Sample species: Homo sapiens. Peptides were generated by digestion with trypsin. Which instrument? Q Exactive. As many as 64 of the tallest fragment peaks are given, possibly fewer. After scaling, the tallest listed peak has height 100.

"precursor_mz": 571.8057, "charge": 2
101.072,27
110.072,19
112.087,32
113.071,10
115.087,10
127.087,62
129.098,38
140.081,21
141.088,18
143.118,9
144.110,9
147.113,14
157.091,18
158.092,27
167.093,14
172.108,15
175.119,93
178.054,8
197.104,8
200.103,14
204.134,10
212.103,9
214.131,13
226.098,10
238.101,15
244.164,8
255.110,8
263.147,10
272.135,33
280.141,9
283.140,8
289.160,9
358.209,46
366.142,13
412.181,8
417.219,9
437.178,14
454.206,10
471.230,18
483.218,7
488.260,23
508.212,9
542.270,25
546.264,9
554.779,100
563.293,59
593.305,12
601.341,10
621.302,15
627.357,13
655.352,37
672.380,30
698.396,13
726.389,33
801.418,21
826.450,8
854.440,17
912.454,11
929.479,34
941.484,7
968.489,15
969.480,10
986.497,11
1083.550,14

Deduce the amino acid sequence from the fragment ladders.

Precursor neutral mass is 1141.597 Da (m/z 571.8057, charge state 2+).

y ions, from the C-terminus, starting at water plus a proton (19.018):
y1 175.119: +156.101 = R
y2 289.160: +114.041 = N
y3 417.219: +128.059 = Q
y4 488.260: +71.041 = A
y5 601.341: +113.081 = L/I
y6 672.380: +71.039 = A
y7 801.418: +129.038 = E
y8 929.479: +128.061 = Q
Remainder from the last y ion to MH+: 213.13 = R with the terminal +57.02

b ladder, starting at 1.007 for a proton, read from the N-terminus:
b1 214.131: +213.124 = R with the terminal +57.02
b3 471.230: +257.099 = a gap that may be A + W, or C(+57.02) + P, or E + Q (this step gives no order)
b4 542.270: +71.040 = A
b5 655.352: +113.082 = L/I
b6 726.389: +71.037 = A
b7 854.440: +128.051 = Q
b8 968.489: +114.049 = N
From the final b ion to the full peptide (MH+, water subtracted): 156.10 = R

The peptide that matches is [+57.0215]-RQEAIAQNR, with a calculated mass of 1141.595 Da. The ladders do not distinguish L from I.

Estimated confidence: probable
Assignments: 101.07 -> immonium Q, 112.09 -> immonium R-NH3, 158.09 -> y1-NH3, 172.11 -> int AQ-CO, 175.12 -> y1, 200.10 -> int AQ, 214.13 -> b1, 272.14 -> y2-NH3, 289.16 -> y2, 417.22 -> y3, 454.21 -> b3-NH3, 471.23 -> b3, 488.26 -> y4, 542.27 -> b4, 563.29 -> precursor-NH3^2, 601.34 -> y5, 627.36 -> a5, 655.35 -> b5, 672.38 -> y6, 698.40 -> a6, 726.39 -> b6, 801.42 -> y7, 826.45 -> a7, 854.44 -> b7, 912.45 -> y8-NH3, 929.48 -> y8, 968.49 -> b8